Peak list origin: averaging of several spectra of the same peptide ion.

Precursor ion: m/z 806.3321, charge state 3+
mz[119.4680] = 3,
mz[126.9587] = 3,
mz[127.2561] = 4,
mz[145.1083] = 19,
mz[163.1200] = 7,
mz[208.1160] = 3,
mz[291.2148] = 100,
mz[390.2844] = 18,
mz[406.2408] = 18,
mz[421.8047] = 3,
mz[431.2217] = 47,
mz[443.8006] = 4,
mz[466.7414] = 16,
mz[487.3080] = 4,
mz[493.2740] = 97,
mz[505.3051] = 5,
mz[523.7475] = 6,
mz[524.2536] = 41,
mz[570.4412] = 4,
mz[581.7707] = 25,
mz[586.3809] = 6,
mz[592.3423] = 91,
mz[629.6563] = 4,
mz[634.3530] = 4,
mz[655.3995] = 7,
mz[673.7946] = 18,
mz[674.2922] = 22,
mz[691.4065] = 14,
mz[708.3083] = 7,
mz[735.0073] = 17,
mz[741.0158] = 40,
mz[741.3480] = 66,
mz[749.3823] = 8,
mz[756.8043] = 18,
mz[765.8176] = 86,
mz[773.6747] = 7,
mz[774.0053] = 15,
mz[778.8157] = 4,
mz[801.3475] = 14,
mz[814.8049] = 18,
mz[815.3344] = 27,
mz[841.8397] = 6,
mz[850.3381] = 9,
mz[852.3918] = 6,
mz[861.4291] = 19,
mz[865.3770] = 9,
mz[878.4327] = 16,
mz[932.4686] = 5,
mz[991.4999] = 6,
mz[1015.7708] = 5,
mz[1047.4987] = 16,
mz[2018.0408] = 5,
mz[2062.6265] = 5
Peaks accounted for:
291.2148: y1
493.2740: y3
592.3423: y4
431.2217: b6++
524.2536: b8++
581.7707: b9++
674.2922: b11-H3PO4++ isotope
861.4291: b6
145.1083: whole tag
406.2408: y2
673.7946: b11-H3PO4++
814.8049: b13-H3PO4++
1047.4987: b8
466.7414: b7++
774.0053: precursor-H3PO4+++ isotope
691.4065: y5
773.6747: precursor-H3PO4+++
586.3809: b4
932.4686: b7
487.3080: b3
Candidates, best first:
1) [iTRAQ4plex]-SRVVC[Carbamidomethyl]DADDS[Phospho]DS[Phospho]DVVSDK[iTRAQ4plex] (prob. 99%)
Elemental formula: C84[13C]6H151N25[15N]2O44P2S | Calculated mass: 2415.9746 Da | Species: Mus musculus | Stretches of unproven order: S1-V3, C5-D6, S10-D13

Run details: organism=Mus musculus. Fragmentation: HCD.